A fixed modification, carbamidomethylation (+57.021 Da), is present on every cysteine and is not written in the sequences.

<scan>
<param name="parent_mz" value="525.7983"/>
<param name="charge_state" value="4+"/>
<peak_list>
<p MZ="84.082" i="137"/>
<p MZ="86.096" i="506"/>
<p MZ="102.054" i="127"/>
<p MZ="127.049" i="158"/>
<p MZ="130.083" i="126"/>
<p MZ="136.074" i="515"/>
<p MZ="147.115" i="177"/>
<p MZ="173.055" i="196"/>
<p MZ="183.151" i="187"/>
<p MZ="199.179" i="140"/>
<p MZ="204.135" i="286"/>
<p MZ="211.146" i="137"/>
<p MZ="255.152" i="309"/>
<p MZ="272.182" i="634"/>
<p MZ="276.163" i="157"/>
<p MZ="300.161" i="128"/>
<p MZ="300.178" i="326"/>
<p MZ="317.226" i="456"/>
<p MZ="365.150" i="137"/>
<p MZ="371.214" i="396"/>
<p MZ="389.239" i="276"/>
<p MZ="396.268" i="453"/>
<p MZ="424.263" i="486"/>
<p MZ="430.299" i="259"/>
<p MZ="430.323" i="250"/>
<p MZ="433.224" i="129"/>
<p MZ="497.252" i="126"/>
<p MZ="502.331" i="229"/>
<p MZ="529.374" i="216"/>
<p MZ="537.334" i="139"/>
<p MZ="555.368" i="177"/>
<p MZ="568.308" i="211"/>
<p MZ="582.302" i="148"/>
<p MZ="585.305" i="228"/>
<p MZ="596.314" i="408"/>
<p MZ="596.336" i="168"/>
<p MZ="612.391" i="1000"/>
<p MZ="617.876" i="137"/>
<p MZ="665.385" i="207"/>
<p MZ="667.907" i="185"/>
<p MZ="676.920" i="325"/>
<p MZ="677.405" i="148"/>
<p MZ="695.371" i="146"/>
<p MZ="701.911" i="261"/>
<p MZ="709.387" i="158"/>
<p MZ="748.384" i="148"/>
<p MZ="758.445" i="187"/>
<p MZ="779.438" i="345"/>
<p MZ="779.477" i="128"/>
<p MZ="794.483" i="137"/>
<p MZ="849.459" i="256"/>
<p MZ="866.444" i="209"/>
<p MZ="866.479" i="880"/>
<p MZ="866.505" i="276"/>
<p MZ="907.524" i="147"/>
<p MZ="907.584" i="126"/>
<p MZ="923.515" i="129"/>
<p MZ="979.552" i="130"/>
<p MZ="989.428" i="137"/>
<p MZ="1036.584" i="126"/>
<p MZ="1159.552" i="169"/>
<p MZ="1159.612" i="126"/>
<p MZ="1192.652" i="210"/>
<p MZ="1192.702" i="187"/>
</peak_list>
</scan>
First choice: WLAVDYENVRPDIVLLGK (90%)
Mods: none
Molecular formula: C98H154N24O27
Monoisotopic mass: 2099.1415 Da
Error: +10.7 ppm
Bond coverage: 11 of 17
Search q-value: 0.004
Source protein: Ornithine aminotransferase, mitochondrial (OAT, P04181)
Protein's organism: Homo sapiens
Peak annotations:
* 84.082 = Imm-K-17
* 86.096 = Imm-L/I
* 102.054 = Imm-E
* 136.074 = Imm-Y
* 147.115 = y1
* 204.135 = y2
* 272.182 = a2
* 300.178 = b2
* 317.226 = y3
* 371.214 = b3
* 430.299 = y4
* 529.374 = y5
* 555.368 = y10^2+
* 585.305 = b5
* 612.391 = y11^2+
* 667.907 = y12-18^2+
* 748.384 = b6
* 758.445 = y13^2+

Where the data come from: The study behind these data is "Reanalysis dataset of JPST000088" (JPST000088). Organism of origin: Homo sapiens. Digested with trypsin. Mass spectrometer: TripleTOF 5600.